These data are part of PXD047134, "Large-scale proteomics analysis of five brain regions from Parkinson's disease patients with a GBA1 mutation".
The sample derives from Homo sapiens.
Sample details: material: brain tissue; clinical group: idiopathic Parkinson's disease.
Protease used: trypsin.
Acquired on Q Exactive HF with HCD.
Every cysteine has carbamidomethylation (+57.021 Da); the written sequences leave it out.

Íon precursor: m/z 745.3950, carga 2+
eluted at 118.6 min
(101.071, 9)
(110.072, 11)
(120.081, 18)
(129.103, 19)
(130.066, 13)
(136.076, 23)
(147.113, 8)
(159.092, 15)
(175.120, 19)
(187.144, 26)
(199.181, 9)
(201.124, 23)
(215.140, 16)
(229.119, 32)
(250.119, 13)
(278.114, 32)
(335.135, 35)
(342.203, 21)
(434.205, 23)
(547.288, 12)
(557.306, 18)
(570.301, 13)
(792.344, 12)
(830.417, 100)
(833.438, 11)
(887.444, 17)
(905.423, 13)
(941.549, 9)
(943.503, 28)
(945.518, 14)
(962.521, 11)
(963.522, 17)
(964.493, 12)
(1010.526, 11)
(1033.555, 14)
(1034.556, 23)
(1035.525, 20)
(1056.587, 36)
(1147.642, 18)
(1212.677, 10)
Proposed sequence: NYGVIIPYPPSNR, firm
Modified residues: none
Formula: C69H104N18O19
Theoretical neutral mass: 1488.7725 Da
Matched intensity: 44%
Cleavages seen: 7 of 12
Source protein: Cytoplasmic FMR1-interacting protein 2 (CYFIP2, Q96F07)
Location: 757-769
Protein's organism: Homo sapiens
Residues whose order the peaks leave open: N1-Y2, P7-Y8, P9-N12
Assignments: 175.12 is y1, 570.30 is y5, 830.42 is y7, 943.50 is y8, 1056.59 is y9, 1212.68 is y11, 278.11 is b2, 335.14 is b3, 434.21 is b4, 547.29 is b5, 250.12 is a2, 136.08 is imm. Y